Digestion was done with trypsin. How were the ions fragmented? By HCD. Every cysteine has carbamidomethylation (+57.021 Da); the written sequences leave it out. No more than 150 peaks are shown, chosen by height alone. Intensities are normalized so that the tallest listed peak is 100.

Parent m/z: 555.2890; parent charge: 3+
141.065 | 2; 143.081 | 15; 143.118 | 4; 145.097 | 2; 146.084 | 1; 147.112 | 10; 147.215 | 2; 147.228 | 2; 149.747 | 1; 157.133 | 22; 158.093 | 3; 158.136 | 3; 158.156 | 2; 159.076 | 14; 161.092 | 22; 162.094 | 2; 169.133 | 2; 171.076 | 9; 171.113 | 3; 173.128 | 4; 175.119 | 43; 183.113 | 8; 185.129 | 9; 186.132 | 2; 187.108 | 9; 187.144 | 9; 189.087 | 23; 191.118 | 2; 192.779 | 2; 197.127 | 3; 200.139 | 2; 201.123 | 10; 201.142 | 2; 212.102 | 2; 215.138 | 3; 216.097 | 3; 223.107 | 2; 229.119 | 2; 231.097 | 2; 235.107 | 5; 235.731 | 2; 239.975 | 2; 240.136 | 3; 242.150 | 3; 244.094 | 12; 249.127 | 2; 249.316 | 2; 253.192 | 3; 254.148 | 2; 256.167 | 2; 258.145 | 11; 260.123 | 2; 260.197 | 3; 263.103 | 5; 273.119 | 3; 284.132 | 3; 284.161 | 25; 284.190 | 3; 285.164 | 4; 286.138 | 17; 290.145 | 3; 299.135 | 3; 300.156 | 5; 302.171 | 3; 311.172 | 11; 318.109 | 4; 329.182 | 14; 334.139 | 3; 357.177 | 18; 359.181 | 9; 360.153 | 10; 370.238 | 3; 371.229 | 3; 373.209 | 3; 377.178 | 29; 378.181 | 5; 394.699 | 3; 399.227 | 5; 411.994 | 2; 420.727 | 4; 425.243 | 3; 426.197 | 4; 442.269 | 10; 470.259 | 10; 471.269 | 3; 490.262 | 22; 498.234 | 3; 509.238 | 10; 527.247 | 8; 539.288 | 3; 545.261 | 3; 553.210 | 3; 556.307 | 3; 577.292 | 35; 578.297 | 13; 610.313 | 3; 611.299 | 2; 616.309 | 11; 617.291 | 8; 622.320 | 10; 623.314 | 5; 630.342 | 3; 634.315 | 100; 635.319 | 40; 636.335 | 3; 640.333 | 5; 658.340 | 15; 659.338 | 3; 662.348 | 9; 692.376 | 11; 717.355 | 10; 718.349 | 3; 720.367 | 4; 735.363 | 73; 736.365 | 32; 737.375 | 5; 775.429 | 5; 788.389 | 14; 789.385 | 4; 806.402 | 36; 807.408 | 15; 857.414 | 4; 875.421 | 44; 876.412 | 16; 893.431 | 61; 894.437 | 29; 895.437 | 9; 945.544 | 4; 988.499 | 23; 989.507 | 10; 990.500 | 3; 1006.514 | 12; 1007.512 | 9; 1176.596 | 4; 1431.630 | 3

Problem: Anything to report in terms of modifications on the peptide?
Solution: Modifications to report: none.

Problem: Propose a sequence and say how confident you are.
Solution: STLADGLLSATGSLSDR [99%]

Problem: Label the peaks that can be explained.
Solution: y1 175.119 | y2 290.145 | y3 377.178 | y4 490.262 | y5 577.292 | y6 634.315 | y7 735.363 | y8 806.402 | y9 893.431 | y10 1006.514 | b2 189.087 | b3 302.171 | b4 373.209 | b6 545.261 | b7 658.340 | y1-NH3 158.093 | y2-NH3 273.119 | y3-NH3 360.153 | y6-H2O 616.309 | y6-NH3 617.291 | y7-H2O 717.355 | y7-H2O^2 359.181 | y8-H2O 788.389 | y8-H2O^2 394.699 | y9-H2O 875.421 | y9-NH3 876.412 | y10-H2O 988.499 | b2-H2O 171.076 | b3-H2O 284.161 | b6-H2O 527.247 | b7-H2O 640.333 | a2 161.092 | a7 630.342 | internal-SA-H2O 141.065 | internal-GL-CO 143.118 | internal-LA-CO 157.133 | internal-SA 159.076 | internal-GL 171.113 | internal-LS-CO 173.128 | internal-LS-H2O 183.113 | internal-LA 185.129 | internal-TL-CO 187.144 | internal-TL-H2O 197.127 | internal-LS 201.123 | internal-TL 215.138 | internal-GSL-H2O 240.136 | internal-ADG 244.094 | internal-GSL 258.145 | internal-SAT 260.123 | internal-DGL 286.138 | internal-LAD 300.156 | internal-LADG 357.177 | internal-GLLS 371.229 | internal-DGLL 399.227 | internal-LA-CO isotope 158.136 | a2 isotope 162.094 | internal-LA isotope 186.132 | b3-H2O isotope 285.164 | y3 isotope 378.181 | y5 isotope 578.297 | y6 isotope 635.319 | b7 isotope 659.338 | y7 isotope 736.365 | y7 2nd isotope 737.375 | y8 isotope 807.408 | y9 isotope 894.437 | y9 2nd isotope 895.437 | y10-H2O isotope 989.507 | y10 isotope 1007.512

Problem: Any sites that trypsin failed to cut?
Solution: There are none.

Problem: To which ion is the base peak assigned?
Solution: The ion y6 gives the peak at m/z 634.315; it corresponds to the last 6 residues (GSLSDR), charge 1+.